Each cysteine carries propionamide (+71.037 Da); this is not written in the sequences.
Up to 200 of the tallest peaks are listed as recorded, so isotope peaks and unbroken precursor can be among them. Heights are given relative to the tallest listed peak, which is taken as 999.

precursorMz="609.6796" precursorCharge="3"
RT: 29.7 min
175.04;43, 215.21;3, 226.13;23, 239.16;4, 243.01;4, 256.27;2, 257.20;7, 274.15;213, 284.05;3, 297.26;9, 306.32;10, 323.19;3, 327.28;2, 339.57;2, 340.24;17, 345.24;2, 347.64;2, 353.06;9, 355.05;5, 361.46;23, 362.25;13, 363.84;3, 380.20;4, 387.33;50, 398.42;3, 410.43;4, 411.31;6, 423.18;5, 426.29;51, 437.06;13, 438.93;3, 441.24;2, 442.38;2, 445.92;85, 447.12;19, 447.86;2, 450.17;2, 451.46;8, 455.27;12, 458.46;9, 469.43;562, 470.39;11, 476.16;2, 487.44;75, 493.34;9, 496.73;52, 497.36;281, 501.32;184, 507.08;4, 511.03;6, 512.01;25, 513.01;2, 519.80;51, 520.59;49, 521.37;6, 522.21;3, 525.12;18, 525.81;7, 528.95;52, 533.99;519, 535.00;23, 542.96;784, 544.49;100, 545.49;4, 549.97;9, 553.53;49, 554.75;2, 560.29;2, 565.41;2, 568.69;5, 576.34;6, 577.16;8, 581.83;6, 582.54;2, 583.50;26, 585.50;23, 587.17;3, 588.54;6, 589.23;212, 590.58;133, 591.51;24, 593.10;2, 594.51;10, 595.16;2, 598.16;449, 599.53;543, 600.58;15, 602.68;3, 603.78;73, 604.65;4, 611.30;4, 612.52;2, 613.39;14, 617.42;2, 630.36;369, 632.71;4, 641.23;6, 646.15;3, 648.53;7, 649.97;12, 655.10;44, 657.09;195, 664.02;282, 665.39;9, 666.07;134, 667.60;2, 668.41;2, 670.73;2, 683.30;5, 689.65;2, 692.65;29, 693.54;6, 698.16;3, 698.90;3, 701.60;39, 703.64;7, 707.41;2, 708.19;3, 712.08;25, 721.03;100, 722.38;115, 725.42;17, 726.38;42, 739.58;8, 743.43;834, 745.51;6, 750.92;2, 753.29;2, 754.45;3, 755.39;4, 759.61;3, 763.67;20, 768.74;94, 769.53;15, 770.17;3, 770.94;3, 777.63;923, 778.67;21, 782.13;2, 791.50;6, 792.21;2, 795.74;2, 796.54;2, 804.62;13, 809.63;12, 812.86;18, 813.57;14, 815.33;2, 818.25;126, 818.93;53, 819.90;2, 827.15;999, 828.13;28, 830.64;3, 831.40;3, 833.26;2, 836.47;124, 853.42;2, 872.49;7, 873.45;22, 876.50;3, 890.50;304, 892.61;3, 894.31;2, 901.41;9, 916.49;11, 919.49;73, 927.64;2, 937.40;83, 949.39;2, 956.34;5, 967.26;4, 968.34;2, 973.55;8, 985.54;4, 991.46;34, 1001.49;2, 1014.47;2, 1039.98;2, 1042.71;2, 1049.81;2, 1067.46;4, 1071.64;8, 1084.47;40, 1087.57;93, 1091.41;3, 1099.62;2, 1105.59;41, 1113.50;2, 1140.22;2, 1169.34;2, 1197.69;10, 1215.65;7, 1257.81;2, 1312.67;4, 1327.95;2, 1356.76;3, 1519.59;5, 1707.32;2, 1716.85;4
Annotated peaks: y1 175.04 | y2 274.15 | y3 387.33 | y4 501.32 | y5 630.36 | y6 743.43 | y7 890.50 | y7++ 445.92 | y8 991.46 | y8++ 496.73 | y9 1105.59 | y9++ 553.53 | y11++ 666.07 | y12++ 701.60 | b4 426.29 | b5 497.36 | b7 722.38 | b8 836.47 | b9 937.40 | b9++ 469.43 | b10 1084.47 | b10++ 542.96 | b11++ 599.53 | b12++ 664.02 | b13++ 721.03 | b14++ 777.63 | b15++ 827.15 | y6-NH3 726.38 | y7-NH3 873.45 | y8-H2O++ 487.44 | y9-H2O 1087.57 | y9-H2O++ 544.49 | y11-H2O++ 657.09 | b9-H2O 919.49 | b10-H2O++ 533.99 | b11-H2O++ 590.58 | b13-H2O++ 712.08 | b14-H2O++ or b14-NH3++ 768.74 | b15-H2O++ or b15-NH3++ 818.25 | precursor-H2O+++ 603.78
Proposed peptide: RGLVAPQNTFLENIVR 99%
Elemental formula: C81H135N25O23 | Calculated mass: 1826.0163 Da | Matched intensity: 82% | Bond coverage: 11 of 15 | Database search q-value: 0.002

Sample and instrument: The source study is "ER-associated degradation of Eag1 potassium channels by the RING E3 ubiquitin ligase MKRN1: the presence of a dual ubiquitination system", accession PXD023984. The sample was prepared from Homo sapiens. Sample conditions: strain: HEK293T; material: cells; genotype: Eag1 (KCNH1) overexpression; treatment: MG132; dose: 10 µM; time: 6 h; extract: anti-Eag1 immunoprecipitate, SDS-PAGE gel band, in-gel trypsin digest; method: nanoLC-MS/MS, C18, positive mode, data-dependent CID, Orbitrap. The digestion used trypsin. The fragment scans are low resolution (about ±0.5 m/z).